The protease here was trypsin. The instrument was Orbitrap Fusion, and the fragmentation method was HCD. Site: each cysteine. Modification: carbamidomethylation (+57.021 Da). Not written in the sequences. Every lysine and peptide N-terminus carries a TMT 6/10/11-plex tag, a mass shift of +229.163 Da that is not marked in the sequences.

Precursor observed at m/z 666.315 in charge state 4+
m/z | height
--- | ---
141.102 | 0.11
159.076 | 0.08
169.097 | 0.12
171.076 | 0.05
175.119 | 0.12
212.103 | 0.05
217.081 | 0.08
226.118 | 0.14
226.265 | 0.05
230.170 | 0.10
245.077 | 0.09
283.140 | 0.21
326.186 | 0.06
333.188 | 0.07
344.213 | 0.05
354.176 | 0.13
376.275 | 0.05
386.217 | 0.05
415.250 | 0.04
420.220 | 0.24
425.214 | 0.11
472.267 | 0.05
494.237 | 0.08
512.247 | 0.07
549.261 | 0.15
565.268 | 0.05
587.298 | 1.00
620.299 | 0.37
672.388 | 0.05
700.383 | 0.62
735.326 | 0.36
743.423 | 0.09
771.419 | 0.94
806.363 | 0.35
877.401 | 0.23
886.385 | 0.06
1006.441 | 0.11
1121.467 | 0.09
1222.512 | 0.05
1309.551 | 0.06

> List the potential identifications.
NAGDLAPAGGAASASTDEAADAESGTR
How sure: near certain

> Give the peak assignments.
141.102  int. AP-CO
159.076  int. AS
169.097  int. AP
175.119  y1
217.081  int. TD
226.118  int. PAG
230.170  intact tag
245.077  int. DE
283.140  int. PAGG
333.188  y3
344.213  b1
354.176  int. PAGGA
415.250  b2
420.220  y4
425.214  int. PAGGAA
472.267  b3
549.261  y5
587.298  b4
620.299  y6
672.388  a5
700.383  b5
735.326  y7
743.423  a6
771.419  b6
806.363  y8
877.401  y9
1006.441  y10
1121.467  y11
1222.512  y12
1309.551  y13

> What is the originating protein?
CDKN2A-interacting protein (CDKN2AIP, Q9NXV6), residues 42 to 68.

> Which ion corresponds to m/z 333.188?
Ion y3 is the peak at m/z 333.188: the last 3 residues (GTR), charge 1+.